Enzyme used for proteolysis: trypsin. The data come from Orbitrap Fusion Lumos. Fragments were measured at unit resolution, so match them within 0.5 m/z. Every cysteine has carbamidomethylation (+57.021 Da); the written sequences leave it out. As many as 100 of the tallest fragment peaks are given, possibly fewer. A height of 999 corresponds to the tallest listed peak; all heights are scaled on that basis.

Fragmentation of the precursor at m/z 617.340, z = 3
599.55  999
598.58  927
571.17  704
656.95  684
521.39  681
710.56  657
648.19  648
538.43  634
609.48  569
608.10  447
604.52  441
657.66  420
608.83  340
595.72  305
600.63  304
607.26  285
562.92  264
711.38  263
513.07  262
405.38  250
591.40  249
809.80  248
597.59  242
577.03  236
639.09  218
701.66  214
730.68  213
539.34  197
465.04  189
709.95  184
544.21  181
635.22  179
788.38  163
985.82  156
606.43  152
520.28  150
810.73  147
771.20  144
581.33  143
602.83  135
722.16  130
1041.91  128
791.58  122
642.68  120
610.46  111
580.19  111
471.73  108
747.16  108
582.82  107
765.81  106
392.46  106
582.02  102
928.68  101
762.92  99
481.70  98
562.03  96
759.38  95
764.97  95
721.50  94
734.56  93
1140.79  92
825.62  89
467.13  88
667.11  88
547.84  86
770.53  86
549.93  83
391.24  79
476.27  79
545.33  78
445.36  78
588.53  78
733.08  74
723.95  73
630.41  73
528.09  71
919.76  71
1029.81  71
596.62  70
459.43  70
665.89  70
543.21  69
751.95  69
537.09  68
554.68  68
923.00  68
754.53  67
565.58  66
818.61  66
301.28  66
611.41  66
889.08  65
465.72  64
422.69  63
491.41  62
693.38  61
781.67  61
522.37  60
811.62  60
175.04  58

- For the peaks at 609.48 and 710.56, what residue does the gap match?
  gap=101.08; residue=threonine (T); residue mass=101.05

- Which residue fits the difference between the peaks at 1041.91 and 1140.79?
  The peaks are 98.88 apart, matching valine (V) with residue mass 99.07.

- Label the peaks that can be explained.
  y3 +DTR 391.24, y4 +F 538.43, y5 +A 609.48, y6 +T 710.56, y7++ +V 405.38, b8 928.68, b8++ 465.04, b9 +L 1041.91, b9++ 521.39, b10 +V 1140.79, b10++ 571.17, b12++ +TA 656.95, b13++ +F 730.68, b14++ +D 788.38, y5-H2O 591.40, y6-NH3 693.38, b10-H2O++ 562.03, b12-H2O++ 648.19, y4 isotope 539.34, y5 isotope 610.46, y6 isotope 711.38

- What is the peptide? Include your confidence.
  #1 IRDTVTELLVTAFDTR, 0.99